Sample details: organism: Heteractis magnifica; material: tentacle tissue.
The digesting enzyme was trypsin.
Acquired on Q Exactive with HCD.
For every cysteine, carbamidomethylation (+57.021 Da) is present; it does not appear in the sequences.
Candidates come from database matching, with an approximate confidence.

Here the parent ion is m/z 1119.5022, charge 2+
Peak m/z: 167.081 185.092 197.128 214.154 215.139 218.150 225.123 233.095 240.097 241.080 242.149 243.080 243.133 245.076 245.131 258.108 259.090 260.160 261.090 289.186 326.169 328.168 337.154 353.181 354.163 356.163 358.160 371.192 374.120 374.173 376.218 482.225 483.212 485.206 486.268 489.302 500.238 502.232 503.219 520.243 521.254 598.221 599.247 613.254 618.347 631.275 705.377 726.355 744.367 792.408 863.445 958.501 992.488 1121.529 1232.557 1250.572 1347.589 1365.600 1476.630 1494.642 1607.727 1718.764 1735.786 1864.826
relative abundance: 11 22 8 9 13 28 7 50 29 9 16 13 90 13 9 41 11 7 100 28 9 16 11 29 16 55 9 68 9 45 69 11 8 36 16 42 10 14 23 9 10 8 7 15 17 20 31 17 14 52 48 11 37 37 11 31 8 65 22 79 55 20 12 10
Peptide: EMLEQLEDEEEASSELSAAK
ID confidence: 0.99
Theoretical neutral mass: 2236.9893 Da
Precursor error: +0.2 ppm
Backbone bonds with an ion: 17 of 19
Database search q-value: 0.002
Precursor neutral mass: 2236.990 Da
Peaks accounted for: 218.150 -> y2; 289.186 -> y3; 376.218 -> y4; 489.302 -> y5; 618.347 -> y6; 705.377 -> y7; 792.408 -> y8; 863.445 -> y9; 992.488 -> y10; 1121.529 -> y11; 1250.572 -> y12; 1365.600 -> y13; 1494.642 -> y14; 1607.727 -> y15; 1735.786 -> y16; 1864.826 -> y17; 261.090 -> b2; 374.173 -> b3; 503.219 -> b4; 631.275 -> b5; 1232.557 -> y12-H2O; 1347.589 -> y13-H2O; 1476.630 -> y14-H2O; 1718.764 -> y16-NH3; 243.080 -> b2-H2O; 356.163 -> b3-H2O; 485.206 -> b4-H2O; 233.095 -> a2; 214.154 -> QL-CO internal; 215.139 -> LE-CO internal; 225.123 -> LE-H2O internal; 240.097 -> EQ-H2O internal; 241.080 -> EE-H2O internal; 242.149 -> QL internal; 243.133 -> LE internal; 245.076 -> ED internal; 245.131 -> ML internal; 258.108 -> EQ internal; 259.090 -> EE internal; 353.181 -> LEQ-H2O internal; 358.160 -> LED internal; 371.192 -> LEQ internal; 374.120 -> EDE internal; 500.238 -> EQLE internal; 502.232 -> MLEQ internal